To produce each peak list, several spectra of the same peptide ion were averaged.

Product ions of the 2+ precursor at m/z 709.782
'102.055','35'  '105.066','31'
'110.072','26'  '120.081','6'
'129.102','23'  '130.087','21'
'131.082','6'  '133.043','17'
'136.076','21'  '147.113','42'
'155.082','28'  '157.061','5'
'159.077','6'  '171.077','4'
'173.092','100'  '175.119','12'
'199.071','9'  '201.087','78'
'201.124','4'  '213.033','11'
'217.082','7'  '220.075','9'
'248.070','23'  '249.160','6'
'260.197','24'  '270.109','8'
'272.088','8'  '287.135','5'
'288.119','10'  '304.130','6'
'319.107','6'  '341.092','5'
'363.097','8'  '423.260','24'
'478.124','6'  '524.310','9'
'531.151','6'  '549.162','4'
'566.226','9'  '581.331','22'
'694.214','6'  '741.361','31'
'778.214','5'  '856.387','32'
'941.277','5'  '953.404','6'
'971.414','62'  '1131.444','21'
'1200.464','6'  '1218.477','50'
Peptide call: AESC(cam)DDC(cam)GTYLK (99%)
Calculated mass: 1417.5490 Da
Intensity explained: 80%
Bond coverage: 10 of 11
Peak labels: y1 (147.113); y2 (260.197); y3 (423.260); y4 (524.310); y5 (581.331); y6 (741.361); y7 (856.387); y8 (971.414); y9 (1131.444); y9++ (566.226); y10 (1218.477); b2 (201.087); b3 (288.119); y1-H2O (129.102); y1-NH3 (130.087); y8-H2O (953.404); y10-H2O (1200.464); b3-H2O (270.109); a2 (173.092); internal GT-CO (131.082); internal GT (159.077); internal ES-H2O (199.071); internal ES (217.082); internal SC(cam)-CO (220.075); internal SC(cam) (248.070); internal C(cam)GT (319.107); internal SC(cam)D (363.097); internal SC(cam)DD (478.124); imm E (102.055); imm C(cam) (133.043); imm Y (136.076)

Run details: Origin (species): Escherichia coli. MS/MS fragmentation: HCD.